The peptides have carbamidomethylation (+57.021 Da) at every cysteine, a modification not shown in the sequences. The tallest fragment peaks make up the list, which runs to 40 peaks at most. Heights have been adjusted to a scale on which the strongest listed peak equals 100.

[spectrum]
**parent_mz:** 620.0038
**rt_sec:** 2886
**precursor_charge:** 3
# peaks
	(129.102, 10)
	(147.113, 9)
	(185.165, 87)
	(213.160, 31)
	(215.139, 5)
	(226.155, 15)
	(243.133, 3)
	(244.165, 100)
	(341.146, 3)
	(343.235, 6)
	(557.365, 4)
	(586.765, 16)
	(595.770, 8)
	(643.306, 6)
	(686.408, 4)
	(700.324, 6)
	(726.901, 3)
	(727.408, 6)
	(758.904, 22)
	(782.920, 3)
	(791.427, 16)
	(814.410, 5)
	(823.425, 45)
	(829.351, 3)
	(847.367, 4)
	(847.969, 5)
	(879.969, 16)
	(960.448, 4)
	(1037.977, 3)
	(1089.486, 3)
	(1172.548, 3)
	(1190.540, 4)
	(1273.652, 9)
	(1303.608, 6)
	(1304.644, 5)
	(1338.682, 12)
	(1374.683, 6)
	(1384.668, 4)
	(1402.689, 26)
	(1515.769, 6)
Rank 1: VLEGLREDM[Oxidation]LETLVPK
How sure: confident, 99%
PTMs: oxidation on M9 | Molecular formula: C81H140N20O27S | Monoisotopic mass: 1856.9918 Da | Mass error: -1.2 ppm | Intensity explained: 82% | Taxon: Homo sapiens | Precursor neutral mass: 1856.990 Da
Assignments:
ion	m/z
y1-H2O	129.102
y1	147.113
a2	185.165
b2	213.160
int. TL	215.139
y2-H2O	226.155
int. LE	243.133
y2	244.165
y3	343.235
y5	557.365
y6	686.408
y13-CH4SO²⁺	726.901
y13²⁺	758.904
y14-CH4SO²⁺	791.427
y14²⁺	823.425
y15-CH4SO²⁺	847.969
y15²⁺	879.969
b12-CH4SO	1338.682
a12	1374.683
b12-H2O	1384.668
b12	1402.689
b13	1515.769

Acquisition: The sample was obtained from Homo sapiens. The protease used was trypsin. Spectra were acquired by HCD fragmentation.